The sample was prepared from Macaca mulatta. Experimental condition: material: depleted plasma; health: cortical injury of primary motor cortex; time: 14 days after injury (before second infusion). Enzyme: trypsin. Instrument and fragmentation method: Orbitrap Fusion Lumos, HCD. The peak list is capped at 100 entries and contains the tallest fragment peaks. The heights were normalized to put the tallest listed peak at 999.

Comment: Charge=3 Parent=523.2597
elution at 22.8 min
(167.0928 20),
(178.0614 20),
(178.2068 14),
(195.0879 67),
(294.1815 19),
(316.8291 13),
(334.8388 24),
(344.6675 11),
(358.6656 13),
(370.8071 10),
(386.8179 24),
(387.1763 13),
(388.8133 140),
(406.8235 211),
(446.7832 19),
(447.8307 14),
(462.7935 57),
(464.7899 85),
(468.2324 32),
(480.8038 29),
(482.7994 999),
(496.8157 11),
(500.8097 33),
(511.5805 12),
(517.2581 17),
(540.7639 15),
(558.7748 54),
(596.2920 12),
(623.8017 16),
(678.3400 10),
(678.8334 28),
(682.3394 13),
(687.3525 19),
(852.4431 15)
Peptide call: GHQQQHGLGHGHKF, probability 0.90
Elemental formula: C68H98N26O18
Protein's organism: Macaca mulatta
Measured neutral mass: 1566.757 Da
Peptide ends: one end was not made by the enzyme
Order not fixed by the main ion series: G1-H2, Q3-H6, G9-H10, G11-H12, K13-F14
Annotation: a2 = 167.09; b2 = 195.09; y2 = 294.18; b6^2 = 358.67; b7^2 = 387.18; precursor-H2O^3 = 517.26; b10^2 = 540.76; y12-NH3^2 = 678.83; y6 = 682.34; y12^2 = 687.35; y8 = 852.44